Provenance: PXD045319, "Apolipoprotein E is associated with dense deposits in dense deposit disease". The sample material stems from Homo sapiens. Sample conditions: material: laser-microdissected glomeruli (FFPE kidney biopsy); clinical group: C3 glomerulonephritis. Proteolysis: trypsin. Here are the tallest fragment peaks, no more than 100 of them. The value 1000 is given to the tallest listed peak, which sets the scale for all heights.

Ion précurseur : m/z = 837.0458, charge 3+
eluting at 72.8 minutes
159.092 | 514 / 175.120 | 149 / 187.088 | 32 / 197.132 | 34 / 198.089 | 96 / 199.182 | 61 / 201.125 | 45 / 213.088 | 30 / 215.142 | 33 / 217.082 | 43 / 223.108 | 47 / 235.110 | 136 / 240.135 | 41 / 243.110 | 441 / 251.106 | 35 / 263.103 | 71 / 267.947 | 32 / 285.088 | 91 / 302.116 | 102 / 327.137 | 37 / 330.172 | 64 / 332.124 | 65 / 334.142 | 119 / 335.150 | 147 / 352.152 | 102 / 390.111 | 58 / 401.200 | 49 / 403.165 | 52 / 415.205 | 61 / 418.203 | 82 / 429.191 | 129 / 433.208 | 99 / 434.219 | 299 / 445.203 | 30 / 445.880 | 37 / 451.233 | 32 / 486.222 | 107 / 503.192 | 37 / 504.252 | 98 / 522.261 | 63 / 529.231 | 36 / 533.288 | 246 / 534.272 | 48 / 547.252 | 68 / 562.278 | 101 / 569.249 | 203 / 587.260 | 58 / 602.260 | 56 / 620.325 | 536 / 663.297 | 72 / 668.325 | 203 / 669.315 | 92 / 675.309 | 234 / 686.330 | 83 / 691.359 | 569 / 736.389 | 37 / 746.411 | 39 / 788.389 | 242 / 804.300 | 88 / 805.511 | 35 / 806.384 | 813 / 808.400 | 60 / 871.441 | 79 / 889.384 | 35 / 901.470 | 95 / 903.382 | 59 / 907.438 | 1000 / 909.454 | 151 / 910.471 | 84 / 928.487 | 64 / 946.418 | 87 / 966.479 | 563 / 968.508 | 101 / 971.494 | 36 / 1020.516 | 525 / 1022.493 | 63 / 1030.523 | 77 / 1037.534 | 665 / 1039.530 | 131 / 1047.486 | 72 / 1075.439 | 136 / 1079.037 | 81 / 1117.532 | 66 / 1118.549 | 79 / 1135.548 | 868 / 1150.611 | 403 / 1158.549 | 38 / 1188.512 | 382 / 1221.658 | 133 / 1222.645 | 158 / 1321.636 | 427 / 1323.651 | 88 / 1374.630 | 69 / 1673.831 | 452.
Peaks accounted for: {"y1": 175.120, "y2": 335.150, "y3": 434.219, "y4": 533.288, "y5": 620.325, "y6": 691.359, "y7": 806.384, "y8": 907.438, "y9": 1020.516, "y10": 1135.548, "y11": 1321.636, "b2": 243.110, "b3": 429.191, "b5": 587.260, "b6": 686.330, "b9": 1075.439, "b10": 1188.512, "y7-H2O": 788.389, "y10-H2O": 1117.532, "b5-H2O": 569.249, "b6-H2O": 668.325, "b6-NH3": 669.315, "a3": 401.200, "TV internal": 201.125, "LT internal": 215.142, "TD internal": 217.082, "WD internal": 302.116, "C[Carbamidomethyl]DN internal": 390.111, "C[Carbamidomethyl]DNL internal": 503.192, "imm. W": 159.092}
Best candidate: [Carbamidomethyl]-GQWGTVC[Carbamidomethyl]DNLWDLTDASVVC[Carbamidomethyl]R, 0.70